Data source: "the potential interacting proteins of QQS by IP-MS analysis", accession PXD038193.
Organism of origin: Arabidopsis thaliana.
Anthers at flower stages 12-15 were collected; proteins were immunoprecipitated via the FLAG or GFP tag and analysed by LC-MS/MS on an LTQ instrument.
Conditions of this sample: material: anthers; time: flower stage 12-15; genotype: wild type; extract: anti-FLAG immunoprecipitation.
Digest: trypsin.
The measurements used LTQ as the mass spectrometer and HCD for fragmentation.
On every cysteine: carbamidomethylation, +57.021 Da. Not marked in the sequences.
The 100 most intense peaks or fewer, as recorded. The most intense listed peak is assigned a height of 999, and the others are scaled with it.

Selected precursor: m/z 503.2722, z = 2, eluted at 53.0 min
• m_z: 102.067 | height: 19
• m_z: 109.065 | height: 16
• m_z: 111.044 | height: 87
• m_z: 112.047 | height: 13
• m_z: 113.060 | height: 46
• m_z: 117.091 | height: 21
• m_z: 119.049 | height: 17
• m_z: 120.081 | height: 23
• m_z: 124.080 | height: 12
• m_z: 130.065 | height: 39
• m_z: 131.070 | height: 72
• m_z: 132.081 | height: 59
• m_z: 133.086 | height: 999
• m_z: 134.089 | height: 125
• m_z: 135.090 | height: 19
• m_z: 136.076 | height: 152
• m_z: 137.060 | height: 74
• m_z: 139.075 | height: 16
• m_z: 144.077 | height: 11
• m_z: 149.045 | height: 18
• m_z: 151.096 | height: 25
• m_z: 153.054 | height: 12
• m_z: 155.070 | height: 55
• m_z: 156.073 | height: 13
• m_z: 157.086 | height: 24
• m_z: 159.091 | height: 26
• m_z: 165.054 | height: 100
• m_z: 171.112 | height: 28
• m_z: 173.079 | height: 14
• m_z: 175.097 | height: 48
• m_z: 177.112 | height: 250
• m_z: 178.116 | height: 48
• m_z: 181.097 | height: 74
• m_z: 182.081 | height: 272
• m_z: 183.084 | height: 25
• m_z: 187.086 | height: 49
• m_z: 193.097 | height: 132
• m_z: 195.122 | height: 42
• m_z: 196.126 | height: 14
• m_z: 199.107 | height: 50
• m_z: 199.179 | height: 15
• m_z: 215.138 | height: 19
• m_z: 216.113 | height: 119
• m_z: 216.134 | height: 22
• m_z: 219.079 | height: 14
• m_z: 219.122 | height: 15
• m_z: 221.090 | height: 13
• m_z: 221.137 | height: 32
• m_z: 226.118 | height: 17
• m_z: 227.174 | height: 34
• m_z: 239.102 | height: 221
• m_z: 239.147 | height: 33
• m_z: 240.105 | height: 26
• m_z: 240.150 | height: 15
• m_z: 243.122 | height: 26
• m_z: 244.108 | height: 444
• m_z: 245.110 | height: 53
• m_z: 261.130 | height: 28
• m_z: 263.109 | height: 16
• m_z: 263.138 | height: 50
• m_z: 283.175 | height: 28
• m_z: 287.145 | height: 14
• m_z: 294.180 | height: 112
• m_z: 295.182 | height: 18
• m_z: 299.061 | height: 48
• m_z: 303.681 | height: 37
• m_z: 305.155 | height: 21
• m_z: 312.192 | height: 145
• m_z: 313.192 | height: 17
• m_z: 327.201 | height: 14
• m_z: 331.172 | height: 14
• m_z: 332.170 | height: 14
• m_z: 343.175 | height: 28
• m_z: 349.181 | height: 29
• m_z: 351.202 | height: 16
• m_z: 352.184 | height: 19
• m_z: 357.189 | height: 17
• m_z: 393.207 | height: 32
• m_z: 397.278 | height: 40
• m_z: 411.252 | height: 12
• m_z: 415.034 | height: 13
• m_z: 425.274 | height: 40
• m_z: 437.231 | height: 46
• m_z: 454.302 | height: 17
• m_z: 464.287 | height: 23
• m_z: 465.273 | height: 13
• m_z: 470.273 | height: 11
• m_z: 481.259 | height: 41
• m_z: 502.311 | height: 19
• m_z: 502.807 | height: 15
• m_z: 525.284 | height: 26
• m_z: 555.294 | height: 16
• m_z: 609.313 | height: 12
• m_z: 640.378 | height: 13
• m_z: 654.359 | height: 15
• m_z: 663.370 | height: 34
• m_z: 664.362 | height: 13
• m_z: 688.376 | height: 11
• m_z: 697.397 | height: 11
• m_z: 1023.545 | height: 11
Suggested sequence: GWVPTLLGY
P(correct): 0.99
PTMs: none
Molecular formula: C50H72N10O12
Calculated monoisotopic mass: 1004.5331 Da
Precursor error: -3.2 ppm
Bonds covered: 6 of 8
Protein: Mitochondrial phosphate carrier protein 3, mitochondrial (MPT3, Q9FMU6)
Species: Arabidopsis thaliana
Measured neutral mass: 1004.530 Da
Termini: one end was not made by the enzyme
Fragment matches: 136.076 Imm-Y, 159.091 Imm-W, 182.081 y1, 183.084 y1 iso1, 216.113 a2, 221.090 y2-H2O, 239.102 y2, 240.105 y2 iso1, 244.108 b2, 245.110 b2 iso1, 294.180 PTL-H2O internal, 295.182 PTL-H2O internal iso1, 312.192 PTL internal, 313.192 PTL internal iso1, 343.175 b3, 352.184 y3, 425.274 PTLL internal, 465.273 y4, 654.359 b6, 663.370 y6